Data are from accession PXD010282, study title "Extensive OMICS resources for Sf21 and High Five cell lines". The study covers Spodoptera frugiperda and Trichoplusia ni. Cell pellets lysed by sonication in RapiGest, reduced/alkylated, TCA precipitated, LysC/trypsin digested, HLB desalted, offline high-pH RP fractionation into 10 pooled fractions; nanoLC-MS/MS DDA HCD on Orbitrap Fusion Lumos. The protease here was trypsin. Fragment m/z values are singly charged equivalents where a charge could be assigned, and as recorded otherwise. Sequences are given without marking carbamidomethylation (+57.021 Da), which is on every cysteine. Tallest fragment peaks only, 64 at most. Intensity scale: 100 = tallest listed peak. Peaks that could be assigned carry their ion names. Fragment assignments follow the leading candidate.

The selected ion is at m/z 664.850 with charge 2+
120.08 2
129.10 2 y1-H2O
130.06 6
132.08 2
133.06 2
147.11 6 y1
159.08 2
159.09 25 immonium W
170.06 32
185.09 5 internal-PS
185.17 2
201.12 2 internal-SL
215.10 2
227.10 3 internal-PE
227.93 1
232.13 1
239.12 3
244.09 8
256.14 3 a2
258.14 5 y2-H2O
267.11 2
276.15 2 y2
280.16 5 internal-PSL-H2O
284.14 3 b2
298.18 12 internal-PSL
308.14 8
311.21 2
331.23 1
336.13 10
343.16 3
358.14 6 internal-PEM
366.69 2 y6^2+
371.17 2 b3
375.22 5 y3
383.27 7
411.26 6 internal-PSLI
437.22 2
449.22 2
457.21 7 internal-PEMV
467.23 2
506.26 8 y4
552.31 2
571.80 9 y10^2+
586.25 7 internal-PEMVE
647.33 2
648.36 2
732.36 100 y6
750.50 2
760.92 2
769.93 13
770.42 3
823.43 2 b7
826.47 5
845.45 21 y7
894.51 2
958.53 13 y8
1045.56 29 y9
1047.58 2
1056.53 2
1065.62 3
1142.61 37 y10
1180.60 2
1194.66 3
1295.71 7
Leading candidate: WPSLIPEMVEK
Probability: 0.99
Chemical formula: C62H97N13O17S
Share of listed intensity explained: 69%
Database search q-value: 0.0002